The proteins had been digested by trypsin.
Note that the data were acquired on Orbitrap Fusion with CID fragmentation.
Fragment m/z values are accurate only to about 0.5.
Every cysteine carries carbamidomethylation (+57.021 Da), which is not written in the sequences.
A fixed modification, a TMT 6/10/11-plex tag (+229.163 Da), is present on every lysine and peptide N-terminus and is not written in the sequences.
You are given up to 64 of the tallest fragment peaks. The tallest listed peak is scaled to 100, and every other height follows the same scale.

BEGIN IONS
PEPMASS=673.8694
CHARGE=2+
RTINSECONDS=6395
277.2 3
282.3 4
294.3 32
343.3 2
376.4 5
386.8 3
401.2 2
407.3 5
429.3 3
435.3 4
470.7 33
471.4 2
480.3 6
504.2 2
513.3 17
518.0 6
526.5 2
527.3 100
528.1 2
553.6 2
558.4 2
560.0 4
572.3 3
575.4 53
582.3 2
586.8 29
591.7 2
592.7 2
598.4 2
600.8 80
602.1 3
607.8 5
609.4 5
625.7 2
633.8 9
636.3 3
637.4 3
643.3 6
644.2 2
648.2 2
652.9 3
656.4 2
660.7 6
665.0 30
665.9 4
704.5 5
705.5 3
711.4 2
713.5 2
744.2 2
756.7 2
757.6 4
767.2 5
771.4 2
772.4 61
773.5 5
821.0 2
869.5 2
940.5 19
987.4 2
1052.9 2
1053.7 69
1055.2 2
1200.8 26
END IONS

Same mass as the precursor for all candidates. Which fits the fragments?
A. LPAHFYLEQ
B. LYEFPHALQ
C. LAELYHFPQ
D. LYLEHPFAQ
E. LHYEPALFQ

E.

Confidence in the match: high
Peak assignments:
277.2  y2-NH3
294.3  y2
343.3  b1
407.3  y3
470.7  b6++
480.3  b2
527.3  b7++
575.4  y5
600.8  b8++
643.3  b3
644.2  b3 isotope
665.0  precursor-H2O++
704.5  y6
772.4  b4
773.5  b4 isotope
869.5  b5
940.5  b6
1053.7  b7
1200.8  b8